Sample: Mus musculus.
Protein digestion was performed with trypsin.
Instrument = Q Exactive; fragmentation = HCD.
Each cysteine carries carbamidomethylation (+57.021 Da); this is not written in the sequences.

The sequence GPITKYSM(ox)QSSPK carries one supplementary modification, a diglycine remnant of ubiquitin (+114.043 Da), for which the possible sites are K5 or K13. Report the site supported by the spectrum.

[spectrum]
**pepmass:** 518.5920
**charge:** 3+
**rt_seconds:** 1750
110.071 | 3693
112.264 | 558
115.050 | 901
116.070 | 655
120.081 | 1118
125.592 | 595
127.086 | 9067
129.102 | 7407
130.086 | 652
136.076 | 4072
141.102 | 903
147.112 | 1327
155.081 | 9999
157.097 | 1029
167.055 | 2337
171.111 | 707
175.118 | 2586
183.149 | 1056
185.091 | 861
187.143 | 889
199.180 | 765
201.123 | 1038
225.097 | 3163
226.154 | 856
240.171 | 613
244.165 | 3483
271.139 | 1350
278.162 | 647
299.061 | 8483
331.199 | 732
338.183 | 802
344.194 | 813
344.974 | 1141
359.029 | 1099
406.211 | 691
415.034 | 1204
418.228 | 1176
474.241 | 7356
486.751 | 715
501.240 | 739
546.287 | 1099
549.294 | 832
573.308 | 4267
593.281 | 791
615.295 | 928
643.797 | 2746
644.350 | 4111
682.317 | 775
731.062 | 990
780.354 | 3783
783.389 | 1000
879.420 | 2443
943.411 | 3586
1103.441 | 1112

The ion evidence from y2 at 244.165, y7 at 780.354 and y8 at 943.411 matches a modified K5 and not a modification on K13. The modification lies on K5, hence GPITK(gg)YSM(ox)QSSPK.

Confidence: 0.99
Fragment ions: 147.112 = y1 | 244.165 = y2 | 331.199 = y3 | 418.228 = y4 | 546.287 = y5 | 780.354 = y7 | 943.411 = y8 | 593.281 = y9++ | 155.081 = b2 | 129.102 = y1-H2O | 130.086 = y1-NH3 | 226.154 = y2-H2O | 157.097 = y3-H2O++ | 879.420 = y8-CH4SO | 127.086 = a2 | 240.171 = a3 | 136.076 = immonium Y